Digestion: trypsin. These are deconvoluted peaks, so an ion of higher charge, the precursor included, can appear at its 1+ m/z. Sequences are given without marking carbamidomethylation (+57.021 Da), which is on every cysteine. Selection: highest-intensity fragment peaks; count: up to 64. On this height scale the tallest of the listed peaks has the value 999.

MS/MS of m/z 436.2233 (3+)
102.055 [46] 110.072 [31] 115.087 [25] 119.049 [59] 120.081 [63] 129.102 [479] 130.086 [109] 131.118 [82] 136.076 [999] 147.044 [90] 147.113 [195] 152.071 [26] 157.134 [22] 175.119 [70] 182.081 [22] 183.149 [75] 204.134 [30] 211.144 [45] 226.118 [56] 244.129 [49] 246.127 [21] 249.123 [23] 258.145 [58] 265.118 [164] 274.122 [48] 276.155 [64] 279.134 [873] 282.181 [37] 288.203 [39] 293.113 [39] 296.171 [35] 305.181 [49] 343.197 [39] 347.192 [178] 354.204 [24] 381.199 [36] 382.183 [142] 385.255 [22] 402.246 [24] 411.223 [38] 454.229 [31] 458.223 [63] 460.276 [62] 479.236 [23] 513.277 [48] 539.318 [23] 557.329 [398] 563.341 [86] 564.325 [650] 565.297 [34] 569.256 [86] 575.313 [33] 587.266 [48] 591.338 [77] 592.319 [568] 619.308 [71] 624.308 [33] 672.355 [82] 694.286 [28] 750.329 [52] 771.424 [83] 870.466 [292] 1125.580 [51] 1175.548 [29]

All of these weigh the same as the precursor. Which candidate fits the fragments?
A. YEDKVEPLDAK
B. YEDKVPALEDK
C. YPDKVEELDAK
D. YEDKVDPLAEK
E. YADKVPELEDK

Best fit: D

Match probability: 99%
Fragment ions:
Imm-E: 102.055
y1-H2O: 129.102
y1-NH3: 130.086
Imm-Y: 136.076
y1: 147.113
y2-H2O: 258.145
a2: 265.118
y2: 276.155
int PLA: 282.181
b2: 293.113
int DKV: 343.197
y3: 347.192
int PLAE: 411.223
int DKVD: 458.223
y4: 460.276
y5-H2O: 539.318
y5: 557.329
y6: 672.355
b6: 750.329
y7: 771.424
y10-H2O: 1125.580